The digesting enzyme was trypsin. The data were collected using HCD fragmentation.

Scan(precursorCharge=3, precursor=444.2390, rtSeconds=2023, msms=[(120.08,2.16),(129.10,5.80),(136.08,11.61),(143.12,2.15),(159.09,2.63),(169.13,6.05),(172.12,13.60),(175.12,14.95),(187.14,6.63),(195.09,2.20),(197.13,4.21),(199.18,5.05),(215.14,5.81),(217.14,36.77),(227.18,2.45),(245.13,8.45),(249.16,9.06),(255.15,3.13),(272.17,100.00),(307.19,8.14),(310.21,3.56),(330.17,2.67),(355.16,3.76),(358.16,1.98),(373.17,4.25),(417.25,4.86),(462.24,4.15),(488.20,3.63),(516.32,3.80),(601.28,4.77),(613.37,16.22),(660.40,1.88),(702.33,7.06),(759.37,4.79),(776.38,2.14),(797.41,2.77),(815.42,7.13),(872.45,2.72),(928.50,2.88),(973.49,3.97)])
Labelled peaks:
175.12: y1 +R
272.17: y2 +P
759.37: y6
872.45: y7 +L
973.49: y8 +T
245.13: b2 +ML
255.15: y2-NH3
217.14: a2
187.14: int(LT-CO)
197.13: int(LT-H2O)
199.18: int(LL-CO)
215.14: int(LT)
227.18: int(LL)
330.17: int(TLD)
355.16: int(DEK-H2O)
358.16: int(LDE)
373.17: int(DEK)
488.20: int(DEKD)
Likeliest peptide: MLLTLDEKDPR [high, 99%]
Chemical formula: C57H99N15O19S
Residues the ladder does not order: M1-L2, D6-D9